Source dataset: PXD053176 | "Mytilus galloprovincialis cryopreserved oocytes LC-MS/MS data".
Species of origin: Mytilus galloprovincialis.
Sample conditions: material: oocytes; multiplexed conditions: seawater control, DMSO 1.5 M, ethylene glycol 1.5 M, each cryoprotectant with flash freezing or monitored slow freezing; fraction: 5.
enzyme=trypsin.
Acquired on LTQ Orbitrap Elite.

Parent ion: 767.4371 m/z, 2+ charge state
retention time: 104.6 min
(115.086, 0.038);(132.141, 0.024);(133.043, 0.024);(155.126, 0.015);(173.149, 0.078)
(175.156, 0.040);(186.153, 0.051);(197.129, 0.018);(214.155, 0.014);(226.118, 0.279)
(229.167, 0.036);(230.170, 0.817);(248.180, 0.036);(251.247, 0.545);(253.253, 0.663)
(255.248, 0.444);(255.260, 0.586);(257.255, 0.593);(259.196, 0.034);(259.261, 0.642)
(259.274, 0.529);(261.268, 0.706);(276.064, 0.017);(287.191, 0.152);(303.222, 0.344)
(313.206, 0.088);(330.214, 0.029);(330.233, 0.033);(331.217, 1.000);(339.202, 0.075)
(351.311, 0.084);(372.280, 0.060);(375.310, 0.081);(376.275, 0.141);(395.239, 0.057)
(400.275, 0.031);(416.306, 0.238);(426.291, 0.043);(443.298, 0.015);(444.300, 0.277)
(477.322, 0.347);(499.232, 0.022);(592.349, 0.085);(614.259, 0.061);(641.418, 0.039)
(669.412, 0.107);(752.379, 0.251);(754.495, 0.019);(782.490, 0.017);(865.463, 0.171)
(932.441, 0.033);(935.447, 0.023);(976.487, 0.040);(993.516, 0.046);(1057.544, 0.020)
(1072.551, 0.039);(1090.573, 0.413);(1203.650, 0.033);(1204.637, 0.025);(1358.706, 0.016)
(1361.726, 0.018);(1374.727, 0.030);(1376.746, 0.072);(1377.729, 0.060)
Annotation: 376.275: y1 +K[TMT6plex], 477.322: y2 +T, 592.349: y3 +D, 752.379: y4 +C[Carbamidomethyl], 865.463: y5 +I, 993.516: y6 +Q, 1090.573: y7 +P, 1203.650: y8 +I, 331.217: b1 +[TMT6plex]-T, 444.300: b2 +I, 669.412: b4 +PQ, 782.490: b5 +I, 1057.544: b7 +C[Carbamidomethyl]D, 976.487: y6-NH3, 426.291: b2-H2O, 303.222: a1, 416.306: a2, 641.418: a4, 754.495: a5, 339.202: internal-IPQ, 499.232: internal-PQIC[Carbamidomethyl], 614.259: internal-PQIC[Carbamidomethyl]D, 133.043: imm. C(cam), 230.170: intact tag
Matches:
1. [TMT6plex]-TIPQIC[Carbamidomethyl]DTK[TMT6plex], high
Modified residues: a TMT 6/10/11-plex tag on the N-terminus, carbamidomethylation on C6 and a TMT 6/10/11-plex tag on K9
Mass error: -2.7 ppm
Share of listed intensity explained: 42%
Bonds covered: 8 of 8
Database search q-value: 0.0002
Precursor neutral mass: 1532.860 Da